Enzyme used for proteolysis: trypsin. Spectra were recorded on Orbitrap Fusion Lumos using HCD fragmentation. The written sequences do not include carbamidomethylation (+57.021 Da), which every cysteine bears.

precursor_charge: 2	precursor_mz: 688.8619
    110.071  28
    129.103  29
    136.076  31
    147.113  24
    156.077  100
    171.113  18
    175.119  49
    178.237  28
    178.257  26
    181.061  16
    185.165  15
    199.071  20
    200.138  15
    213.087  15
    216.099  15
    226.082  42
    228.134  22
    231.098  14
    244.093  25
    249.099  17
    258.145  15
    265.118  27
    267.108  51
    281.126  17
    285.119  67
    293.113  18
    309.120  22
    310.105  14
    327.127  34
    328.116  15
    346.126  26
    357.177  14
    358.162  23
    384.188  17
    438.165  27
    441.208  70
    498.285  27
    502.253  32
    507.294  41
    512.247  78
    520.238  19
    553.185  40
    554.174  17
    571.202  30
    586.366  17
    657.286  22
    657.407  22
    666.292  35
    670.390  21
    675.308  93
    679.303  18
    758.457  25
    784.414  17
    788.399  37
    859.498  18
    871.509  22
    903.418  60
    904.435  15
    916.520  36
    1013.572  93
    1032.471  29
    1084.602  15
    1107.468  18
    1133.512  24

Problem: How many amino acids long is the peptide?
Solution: Number of residues: 13.

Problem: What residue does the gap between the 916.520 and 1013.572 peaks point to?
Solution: Observed 97.052, residue mass 97.053, matched to proline (P).

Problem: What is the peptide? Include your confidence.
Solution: EYAPGTTALQVAR
Assignment confidence: near certain

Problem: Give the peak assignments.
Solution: 175.119 -> y1, 586.366 -> y5, 657.407 -> y6, 758.457 -> y7, 859.498 -> y8, 916.520 -> y9, 1013.572 -> y10, 507.294 -> y10++, 1084.602 -> y11, 293.113 -> b2, 904.435 -> b9, 498.285 -> y10-H2O++, 265.118 -> a2, 357.177 -> internal-PGTT, 136.076 -> Y immonium

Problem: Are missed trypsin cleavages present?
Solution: Zero.

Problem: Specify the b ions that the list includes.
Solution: b2 and b9.